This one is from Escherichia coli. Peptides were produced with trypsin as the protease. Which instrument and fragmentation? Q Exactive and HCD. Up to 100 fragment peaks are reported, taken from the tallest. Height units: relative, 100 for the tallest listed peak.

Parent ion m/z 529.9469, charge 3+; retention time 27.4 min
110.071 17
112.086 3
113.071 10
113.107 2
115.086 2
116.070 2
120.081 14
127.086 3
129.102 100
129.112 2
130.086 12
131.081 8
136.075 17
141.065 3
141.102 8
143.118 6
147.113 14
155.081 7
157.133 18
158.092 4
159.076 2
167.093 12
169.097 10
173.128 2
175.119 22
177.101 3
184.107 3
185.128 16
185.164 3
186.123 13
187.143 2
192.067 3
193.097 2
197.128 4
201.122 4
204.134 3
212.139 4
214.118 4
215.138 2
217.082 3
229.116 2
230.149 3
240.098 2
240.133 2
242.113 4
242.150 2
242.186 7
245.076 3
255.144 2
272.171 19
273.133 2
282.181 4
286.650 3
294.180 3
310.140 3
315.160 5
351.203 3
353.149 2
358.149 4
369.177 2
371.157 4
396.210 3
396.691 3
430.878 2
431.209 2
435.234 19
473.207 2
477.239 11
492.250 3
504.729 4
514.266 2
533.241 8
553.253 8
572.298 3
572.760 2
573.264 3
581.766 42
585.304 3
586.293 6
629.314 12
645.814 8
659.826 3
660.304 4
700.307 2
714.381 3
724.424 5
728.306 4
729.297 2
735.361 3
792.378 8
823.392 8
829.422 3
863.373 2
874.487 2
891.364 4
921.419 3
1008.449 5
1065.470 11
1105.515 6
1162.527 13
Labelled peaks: 581.766 = y9^2 | 175.119 = y1 | 435.234 = y3 | 272.171 = y2 | 157.133 = a2 | 136.075 = immonium Y | 110.071 = immonium H | 185.128 = b2 | 1162.527 = y9 | 629.314 = y4 | 1065.470 = y8 | 645.814 = y10^2 | 533.241 = y8^2 | 792.378 = y5 | 1008.449 = y7 | 315.160 = y4^2 | 504.729 = y7^2 | 158.092 = y1-NH3 | 282.181 = b6-NH3^2 | 242.113 = int PGS | 371.157 = int PGSE | 573.264 = y9-H2O^2 isotope | 396.691 = y5^2 | 492.250 = y12^3 | 112.086 = immonium R-NH3 | 921.419 = y6 | 572.760 = y9-H2O^2 | 255.144 = y2-NH3 | 129.112 = immonium R | 431.209 = y10^3 isotope | 430.878 = y10^3
Peptide call: LALKPGSEYH(+57.02)YPR
Probability correct: 75%